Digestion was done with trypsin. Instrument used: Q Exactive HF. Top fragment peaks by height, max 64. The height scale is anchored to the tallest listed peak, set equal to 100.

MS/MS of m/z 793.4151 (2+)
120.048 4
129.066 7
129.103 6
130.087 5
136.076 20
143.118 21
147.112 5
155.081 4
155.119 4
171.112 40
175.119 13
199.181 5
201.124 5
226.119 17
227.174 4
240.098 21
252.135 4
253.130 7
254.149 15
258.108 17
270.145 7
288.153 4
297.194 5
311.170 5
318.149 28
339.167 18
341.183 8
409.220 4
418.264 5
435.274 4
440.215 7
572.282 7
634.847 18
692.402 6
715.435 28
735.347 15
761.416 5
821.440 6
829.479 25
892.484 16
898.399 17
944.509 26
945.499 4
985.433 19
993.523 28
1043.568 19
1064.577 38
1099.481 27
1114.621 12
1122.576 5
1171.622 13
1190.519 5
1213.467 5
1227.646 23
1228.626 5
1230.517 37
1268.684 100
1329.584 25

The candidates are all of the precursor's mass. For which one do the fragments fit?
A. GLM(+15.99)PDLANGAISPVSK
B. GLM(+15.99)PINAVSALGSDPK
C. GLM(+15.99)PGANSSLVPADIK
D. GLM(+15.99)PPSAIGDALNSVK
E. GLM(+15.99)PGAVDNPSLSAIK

E - GLM(+15.99)PGAVDNPSLSAIK. The b and y ion matches total 6 for A, 8 for B, 8 for C, 6 for D and 12 for E.

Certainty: 99%
Fragment ions:
y1: 147.112
y4: 418.264
y7: 715.435
y8: 829.479
y9: 944.509
y10: 1043.568
y11: 1114.621
y12: 1171.622
y13: 1268.684
y13 2+: 634.847
b2: 171.112
b3: 318.149
y1-H2O: 129.103
y1-NH3: 130.087
b3-CH4SO: 254.149
a2: 143.118
prec-CH4SO 2+: 761.416
internal GA: 129.066
internal PG: 155.081
internal SL: 201.124
internal PGA: 226.119
internal SLS-H2O: 270.145
internal SLS: 288.153
internal PGAVD: 440.215
Probably mixed in: EQVMNSYYYAYR [z=2] - y1 175.119, b2 258.108, y3 409.220, y4 572.282, y5 735.347, y8 1099.481, y9 1230.517, y10 1329.584